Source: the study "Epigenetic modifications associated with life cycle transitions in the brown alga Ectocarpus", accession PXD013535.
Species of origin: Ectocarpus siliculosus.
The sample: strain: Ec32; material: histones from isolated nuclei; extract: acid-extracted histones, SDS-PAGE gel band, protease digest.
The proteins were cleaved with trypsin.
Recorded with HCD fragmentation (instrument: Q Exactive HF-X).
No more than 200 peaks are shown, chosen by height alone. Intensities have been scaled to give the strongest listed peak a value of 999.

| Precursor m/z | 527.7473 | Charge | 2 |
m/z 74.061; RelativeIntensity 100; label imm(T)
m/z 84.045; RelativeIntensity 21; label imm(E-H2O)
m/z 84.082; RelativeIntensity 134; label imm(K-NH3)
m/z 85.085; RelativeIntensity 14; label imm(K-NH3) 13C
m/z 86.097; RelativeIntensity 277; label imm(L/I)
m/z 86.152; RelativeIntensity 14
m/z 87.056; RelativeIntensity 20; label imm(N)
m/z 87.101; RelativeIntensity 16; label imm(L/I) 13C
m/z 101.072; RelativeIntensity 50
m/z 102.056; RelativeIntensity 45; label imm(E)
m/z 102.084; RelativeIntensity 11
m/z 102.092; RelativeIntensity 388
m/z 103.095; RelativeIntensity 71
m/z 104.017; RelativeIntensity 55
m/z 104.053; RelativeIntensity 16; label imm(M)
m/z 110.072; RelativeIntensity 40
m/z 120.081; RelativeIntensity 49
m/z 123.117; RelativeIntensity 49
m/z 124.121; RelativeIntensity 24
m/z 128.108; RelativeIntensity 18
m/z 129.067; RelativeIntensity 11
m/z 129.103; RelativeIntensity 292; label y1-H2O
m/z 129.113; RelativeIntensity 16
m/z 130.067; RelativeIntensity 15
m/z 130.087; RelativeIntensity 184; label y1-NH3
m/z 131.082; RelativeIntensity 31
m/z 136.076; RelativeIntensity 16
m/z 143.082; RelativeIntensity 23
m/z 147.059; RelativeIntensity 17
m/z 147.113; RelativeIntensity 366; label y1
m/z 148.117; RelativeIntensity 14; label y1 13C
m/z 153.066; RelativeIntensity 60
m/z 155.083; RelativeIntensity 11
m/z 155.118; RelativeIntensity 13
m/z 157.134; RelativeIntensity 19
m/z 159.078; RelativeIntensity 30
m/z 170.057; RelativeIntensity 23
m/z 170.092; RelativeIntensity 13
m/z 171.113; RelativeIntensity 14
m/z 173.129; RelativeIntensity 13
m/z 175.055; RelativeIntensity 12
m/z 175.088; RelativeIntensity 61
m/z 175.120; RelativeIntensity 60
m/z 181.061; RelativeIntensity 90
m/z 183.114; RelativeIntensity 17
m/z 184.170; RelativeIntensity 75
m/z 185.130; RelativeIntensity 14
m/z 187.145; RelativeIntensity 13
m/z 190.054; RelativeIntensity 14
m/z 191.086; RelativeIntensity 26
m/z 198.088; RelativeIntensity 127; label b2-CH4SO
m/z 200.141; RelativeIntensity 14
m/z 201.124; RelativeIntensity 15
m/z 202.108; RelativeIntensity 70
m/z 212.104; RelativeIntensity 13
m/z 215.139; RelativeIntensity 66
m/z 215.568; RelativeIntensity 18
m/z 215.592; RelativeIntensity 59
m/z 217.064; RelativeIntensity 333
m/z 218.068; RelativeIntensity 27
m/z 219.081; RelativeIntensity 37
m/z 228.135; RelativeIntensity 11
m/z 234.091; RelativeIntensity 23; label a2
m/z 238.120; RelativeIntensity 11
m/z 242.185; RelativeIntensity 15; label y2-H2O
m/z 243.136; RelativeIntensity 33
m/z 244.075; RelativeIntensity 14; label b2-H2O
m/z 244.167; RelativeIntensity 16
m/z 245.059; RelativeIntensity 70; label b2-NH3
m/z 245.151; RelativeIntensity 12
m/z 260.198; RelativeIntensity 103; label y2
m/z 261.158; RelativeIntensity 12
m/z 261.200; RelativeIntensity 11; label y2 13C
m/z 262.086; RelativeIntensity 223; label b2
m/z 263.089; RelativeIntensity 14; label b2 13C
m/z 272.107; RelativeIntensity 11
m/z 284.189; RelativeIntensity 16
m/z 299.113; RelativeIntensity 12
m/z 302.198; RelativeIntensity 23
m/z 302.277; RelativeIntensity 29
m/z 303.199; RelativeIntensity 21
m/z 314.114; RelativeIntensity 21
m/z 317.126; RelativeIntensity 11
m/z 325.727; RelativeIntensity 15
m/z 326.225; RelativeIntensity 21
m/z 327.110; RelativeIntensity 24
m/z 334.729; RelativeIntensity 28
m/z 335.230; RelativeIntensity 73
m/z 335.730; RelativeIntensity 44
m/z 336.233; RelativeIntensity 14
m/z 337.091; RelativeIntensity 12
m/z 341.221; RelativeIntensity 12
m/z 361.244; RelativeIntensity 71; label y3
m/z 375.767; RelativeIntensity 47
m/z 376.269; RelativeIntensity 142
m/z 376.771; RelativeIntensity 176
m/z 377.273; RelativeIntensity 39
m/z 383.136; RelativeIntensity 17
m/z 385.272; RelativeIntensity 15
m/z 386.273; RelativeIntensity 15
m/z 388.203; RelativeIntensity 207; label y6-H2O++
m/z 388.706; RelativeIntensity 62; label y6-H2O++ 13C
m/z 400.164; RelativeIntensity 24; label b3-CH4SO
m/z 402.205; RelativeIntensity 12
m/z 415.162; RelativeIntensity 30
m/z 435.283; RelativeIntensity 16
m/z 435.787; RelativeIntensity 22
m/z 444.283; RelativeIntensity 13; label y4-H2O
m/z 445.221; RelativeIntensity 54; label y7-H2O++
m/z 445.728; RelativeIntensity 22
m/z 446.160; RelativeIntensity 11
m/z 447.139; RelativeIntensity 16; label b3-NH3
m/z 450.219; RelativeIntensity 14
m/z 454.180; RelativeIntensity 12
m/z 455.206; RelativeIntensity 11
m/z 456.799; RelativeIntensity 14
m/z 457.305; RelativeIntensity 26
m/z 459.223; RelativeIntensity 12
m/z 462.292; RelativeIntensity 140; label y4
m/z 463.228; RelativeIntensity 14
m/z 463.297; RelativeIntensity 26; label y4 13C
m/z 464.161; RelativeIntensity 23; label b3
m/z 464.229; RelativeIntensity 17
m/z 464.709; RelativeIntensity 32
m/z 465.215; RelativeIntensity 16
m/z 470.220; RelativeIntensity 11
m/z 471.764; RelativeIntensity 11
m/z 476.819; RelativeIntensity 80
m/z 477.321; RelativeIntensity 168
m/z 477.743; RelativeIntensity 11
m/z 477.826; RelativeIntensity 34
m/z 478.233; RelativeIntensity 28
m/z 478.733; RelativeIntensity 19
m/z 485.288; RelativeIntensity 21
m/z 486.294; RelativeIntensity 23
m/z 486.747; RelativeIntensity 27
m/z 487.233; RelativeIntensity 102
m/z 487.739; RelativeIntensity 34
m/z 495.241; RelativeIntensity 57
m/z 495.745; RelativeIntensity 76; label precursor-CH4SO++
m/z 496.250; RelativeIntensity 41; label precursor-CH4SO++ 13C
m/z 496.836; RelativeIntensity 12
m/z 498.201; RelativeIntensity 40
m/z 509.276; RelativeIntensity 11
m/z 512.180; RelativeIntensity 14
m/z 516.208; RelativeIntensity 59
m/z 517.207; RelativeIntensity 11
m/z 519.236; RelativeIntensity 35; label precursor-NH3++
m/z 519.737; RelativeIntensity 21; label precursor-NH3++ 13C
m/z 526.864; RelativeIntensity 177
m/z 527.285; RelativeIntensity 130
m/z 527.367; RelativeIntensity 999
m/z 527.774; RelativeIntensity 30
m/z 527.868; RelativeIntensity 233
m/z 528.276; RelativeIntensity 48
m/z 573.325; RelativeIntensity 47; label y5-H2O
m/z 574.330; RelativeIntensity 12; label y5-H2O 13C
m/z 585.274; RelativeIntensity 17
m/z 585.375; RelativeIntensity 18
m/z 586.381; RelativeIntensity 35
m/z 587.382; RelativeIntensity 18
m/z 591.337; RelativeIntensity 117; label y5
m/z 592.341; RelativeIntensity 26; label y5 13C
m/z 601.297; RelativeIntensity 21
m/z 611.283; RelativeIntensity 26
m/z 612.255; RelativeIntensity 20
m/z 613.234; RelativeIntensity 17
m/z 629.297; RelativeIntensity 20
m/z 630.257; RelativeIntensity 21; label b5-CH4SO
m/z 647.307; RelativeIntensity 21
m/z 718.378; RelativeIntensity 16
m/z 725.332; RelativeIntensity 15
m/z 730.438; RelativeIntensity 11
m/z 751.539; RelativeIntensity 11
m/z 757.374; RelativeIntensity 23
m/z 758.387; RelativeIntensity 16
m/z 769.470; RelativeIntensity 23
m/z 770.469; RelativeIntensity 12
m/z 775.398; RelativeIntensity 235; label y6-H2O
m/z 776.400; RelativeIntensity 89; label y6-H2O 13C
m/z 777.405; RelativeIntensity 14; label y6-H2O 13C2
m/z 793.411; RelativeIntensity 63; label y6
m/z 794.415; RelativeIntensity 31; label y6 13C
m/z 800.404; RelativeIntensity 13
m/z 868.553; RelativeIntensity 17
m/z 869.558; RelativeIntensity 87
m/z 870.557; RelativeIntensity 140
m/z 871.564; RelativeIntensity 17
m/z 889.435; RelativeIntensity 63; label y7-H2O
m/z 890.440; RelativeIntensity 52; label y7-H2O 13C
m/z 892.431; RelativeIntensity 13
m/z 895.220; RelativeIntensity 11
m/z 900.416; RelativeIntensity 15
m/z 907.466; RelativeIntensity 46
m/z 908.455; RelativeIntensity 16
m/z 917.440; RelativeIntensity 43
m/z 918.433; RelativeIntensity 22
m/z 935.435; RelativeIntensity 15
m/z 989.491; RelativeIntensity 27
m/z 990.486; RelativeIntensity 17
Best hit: M(+15.99)NW(+15.99)ETTLK (strong)
Calculated mass: 1053.4801 Da
Backbone bonds with an ion: 6 of 7
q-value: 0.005
Source protein: ferredoxin--NADP(+) reductase (Esi_0112_0005, D8LCX8)
Protein's organism: Ectocarpus siliculosus
Measured neutral mass: 1053.480 Da
Residues whose order the peaks leave open: M1-N2